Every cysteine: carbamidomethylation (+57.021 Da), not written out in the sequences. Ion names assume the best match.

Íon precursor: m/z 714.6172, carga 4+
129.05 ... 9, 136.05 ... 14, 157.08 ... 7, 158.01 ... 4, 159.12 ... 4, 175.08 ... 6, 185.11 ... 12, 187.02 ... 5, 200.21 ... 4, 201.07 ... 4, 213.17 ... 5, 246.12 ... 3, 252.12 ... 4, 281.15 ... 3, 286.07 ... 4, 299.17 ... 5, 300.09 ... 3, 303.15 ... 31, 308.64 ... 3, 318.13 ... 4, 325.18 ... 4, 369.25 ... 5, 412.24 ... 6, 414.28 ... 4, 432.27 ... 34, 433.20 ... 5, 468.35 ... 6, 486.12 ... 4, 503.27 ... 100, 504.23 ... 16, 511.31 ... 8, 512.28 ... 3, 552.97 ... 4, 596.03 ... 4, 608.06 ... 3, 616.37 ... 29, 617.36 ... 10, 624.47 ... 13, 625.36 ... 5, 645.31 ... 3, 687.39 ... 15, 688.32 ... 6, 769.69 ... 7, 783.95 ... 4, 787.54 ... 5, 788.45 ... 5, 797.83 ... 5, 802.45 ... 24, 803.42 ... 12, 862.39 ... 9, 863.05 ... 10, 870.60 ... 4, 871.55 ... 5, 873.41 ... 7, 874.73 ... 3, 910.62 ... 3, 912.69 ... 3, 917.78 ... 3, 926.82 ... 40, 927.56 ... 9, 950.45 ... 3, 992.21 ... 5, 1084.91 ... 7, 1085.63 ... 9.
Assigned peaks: y5 at 503.27; b16(2+) at 926.82; y4 at 432.27; y3 at 303.15; y6 at 616.37; y8 at 802.45; y5 M+1 at 504.23; y7 at 687.39; Imm-Y at 136.05; b6 at 624.47; y8 M+1 at 803.42; y6 M+1 at 617.36; b15(2+) at 862.39; b5 at 511.31; y9 at 873.41; y1-H2O at 157.08; y1 at 175.08; y7 M+1 at 688.32; b4 at 412.24; b6 M+1 at 625.36; b17(2+) at 992.21; b3 at 299.17; b7 at 787.54; y4 M+1 at 433.20; b2 at 200.21; y4-H2O at 414.28; y5(2+) at 252.12; y2 at 246.12; b5 M+1 at 512.28; y6(2+) at 308.64
Peptide: AKVLVLYYSSYGHIEQMADAIAEGAR (confidence 0.99)
Formula: C128H199N33O39S | Theoretical neutral mass: 2854.4324 Da | Precursor error: +2.6 ppm | Cleavages seen: 17 of 25 | Source protein: NAD(P)H dehydrogenase (quinone) (wrbA, A0ABU5LTP4) | Precursor neutral mass: 2854.440 Da | Order not fixed by the main ion series: A1-K2, Y8-E15

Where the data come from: The study's record names Rhizobium sp. Leaf68 and Sphingomonas sp. Leaf257. Enzymatic digestion was performed using trypsin. Instrument: Orbitrap Fusion (fragmentation by HCD). Fragment m/z values are accurate only to about 0.5.